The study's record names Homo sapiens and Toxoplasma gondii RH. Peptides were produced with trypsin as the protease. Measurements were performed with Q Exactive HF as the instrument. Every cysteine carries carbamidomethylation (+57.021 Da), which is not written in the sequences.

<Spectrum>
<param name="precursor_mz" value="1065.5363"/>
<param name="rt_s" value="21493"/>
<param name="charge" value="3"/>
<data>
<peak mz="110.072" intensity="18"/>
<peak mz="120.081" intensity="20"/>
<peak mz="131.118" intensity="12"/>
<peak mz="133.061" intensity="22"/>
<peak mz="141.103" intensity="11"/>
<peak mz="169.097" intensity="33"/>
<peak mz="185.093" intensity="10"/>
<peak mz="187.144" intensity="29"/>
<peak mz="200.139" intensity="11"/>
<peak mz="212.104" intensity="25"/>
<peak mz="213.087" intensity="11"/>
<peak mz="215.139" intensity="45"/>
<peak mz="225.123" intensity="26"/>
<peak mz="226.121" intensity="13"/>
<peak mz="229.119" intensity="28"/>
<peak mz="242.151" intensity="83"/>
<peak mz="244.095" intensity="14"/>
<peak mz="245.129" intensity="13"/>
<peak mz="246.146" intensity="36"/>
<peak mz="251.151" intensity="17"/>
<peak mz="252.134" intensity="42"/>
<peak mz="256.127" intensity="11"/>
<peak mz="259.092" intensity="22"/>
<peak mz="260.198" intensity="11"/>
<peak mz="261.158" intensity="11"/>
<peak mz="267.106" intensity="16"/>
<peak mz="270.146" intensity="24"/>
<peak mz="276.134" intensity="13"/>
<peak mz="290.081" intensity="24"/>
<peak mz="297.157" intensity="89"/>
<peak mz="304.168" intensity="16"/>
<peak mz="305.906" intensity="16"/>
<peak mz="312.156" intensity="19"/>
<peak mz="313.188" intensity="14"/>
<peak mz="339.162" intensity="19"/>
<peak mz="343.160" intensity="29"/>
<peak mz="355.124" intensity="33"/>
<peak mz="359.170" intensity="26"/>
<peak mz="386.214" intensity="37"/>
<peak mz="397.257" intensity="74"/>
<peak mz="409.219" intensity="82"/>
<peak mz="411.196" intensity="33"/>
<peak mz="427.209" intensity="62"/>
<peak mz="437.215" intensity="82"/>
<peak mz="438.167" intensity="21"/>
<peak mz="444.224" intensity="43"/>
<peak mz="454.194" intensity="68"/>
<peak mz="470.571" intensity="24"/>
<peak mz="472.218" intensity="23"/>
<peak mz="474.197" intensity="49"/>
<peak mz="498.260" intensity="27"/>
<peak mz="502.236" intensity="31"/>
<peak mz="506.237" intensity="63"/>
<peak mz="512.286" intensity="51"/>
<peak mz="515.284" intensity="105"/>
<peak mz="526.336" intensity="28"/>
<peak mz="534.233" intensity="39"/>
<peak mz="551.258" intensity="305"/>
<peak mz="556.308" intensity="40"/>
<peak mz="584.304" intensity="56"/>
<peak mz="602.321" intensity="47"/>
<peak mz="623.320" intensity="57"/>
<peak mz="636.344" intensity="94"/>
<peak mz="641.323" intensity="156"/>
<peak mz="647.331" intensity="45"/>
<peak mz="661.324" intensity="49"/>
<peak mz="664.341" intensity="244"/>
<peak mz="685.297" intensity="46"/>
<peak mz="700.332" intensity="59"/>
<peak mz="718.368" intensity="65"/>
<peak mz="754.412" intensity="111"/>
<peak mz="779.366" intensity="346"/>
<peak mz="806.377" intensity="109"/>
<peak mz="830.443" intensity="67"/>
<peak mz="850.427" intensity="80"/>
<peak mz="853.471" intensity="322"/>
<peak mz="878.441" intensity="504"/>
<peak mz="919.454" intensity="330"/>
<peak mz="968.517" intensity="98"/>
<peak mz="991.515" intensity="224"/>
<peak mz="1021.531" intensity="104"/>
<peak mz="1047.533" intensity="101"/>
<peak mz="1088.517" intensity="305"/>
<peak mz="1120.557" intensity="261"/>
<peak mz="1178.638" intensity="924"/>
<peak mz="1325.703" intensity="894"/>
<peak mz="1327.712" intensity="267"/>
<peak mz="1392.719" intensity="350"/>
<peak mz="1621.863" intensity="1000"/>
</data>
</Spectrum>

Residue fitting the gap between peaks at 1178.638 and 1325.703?
gap=147.065; residue=phenylalanine (F); residue mass=147.068

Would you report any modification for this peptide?
No.

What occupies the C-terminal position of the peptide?
K, lysine.

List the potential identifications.
IQADGVFVEELEENPAQFLPDVLEDHLK - confident, 99%

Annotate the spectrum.
immonium H (110.072), immonium F (120.081), PA-CO internal (141.103), PA internal (169.097), PD-CO internal (185.093), NP internal (212.104), PD internal (213.087), b2-NH3 (225.123), VE internal (229.119), b2 (242.151), EN internal (244.095), HL internal (251.151), EE internal (259.092), y2 (260.198), FL internal (261.158), QF internal (276.134), PAQ internal (297.157), GVF internal (304.168), y5-H2O^2 (312.156), b3 (313.188), ADGV internal (343.160), y3 (397.257), NPAQ internal (411.196), PAQF internal (444.224), y4 (512.286), a6 (556.308), b6 (584.304), y5-H2O (623.320), y5 (641.323), y6 (754.412), b8 (830.443), y7 (853.471), y8 (968.517), y9-H2O (1047.533), b10 (1088.517), y10 (1178.638), y11 (1325.703), y14 (1621.863)

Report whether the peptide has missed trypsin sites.
Zero missed sites.